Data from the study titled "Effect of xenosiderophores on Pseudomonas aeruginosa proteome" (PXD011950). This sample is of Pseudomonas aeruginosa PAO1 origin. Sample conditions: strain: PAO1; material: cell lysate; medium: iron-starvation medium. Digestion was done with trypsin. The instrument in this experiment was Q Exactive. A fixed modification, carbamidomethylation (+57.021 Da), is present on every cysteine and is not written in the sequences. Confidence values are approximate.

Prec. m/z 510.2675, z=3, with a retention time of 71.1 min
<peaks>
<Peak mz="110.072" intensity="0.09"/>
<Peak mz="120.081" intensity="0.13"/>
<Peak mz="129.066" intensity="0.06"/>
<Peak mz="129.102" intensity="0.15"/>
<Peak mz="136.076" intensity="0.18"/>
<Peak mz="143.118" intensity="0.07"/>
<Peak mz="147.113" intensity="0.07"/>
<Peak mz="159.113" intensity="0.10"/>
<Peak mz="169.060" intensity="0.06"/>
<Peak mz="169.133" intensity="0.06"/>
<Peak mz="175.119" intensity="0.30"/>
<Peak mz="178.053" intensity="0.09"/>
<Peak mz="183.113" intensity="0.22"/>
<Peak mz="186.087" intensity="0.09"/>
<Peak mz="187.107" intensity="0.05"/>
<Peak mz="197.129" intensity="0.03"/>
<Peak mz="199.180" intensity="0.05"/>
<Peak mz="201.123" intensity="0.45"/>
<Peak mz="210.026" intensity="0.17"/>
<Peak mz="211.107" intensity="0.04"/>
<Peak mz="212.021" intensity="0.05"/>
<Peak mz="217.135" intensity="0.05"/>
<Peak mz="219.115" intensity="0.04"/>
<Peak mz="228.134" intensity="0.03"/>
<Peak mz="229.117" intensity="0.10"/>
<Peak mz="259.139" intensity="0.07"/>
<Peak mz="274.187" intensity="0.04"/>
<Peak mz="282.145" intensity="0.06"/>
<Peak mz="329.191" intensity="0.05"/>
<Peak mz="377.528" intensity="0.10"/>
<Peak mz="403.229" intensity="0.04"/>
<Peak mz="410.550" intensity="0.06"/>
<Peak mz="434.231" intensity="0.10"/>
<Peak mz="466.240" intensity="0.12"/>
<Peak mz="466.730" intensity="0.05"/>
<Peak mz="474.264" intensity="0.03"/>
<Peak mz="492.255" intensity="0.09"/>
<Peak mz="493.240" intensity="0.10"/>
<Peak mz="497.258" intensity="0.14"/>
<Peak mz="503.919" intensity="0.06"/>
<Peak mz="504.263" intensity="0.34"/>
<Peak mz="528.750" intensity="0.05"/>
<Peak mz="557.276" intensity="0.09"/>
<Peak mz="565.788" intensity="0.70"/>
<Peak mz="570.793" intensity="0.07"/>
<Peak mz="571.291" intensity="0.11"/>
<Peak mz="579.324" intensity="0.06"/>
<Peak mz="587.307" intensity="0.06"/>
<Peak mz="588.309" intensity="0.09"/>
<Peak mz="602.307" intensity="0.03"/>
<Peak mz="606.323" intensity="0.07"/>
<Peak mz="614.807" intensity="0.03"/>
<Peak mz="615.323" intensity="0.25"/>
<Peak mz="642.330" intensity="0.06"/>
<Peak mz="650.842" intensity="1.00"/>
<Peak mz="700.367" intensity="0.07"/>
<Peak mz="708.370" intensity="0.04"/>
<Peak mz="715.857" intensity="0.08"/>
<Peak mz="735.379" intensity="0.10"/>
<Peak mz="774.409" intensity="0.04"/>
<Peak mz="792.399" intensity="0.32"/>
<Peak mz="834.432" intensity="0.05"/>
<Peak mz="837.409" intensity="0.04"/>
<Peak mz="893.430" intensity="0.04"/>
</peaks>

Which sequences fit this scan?
EVAVHREEIYQR
Match probability: 0.99

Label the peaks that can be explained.
175.12 [y1] | 466.24 [y3] | 579.32 [y4] | 708.37 [y5] | 837.41 [y6] | 497.26 [y7++] | 565.79 [y8++] | 615.32 [y9++] | 410.55 [y9+++] | 650.84 [y10++] | 434.23 [y10+++] | 229.12 [b2] | 557.28 [y8-NH3++] | 606.32 [y9-H2O++] | 642.33 [y10-NH3++] | 211.11 [b2-H2O] | 282.15 [b3-H2O] | 466.73 [b8-H2O++] | 201.12 [a2] | 504.26 [precursor-H2O+++] | 110.07 [imm H] | 136.08 [imm Y]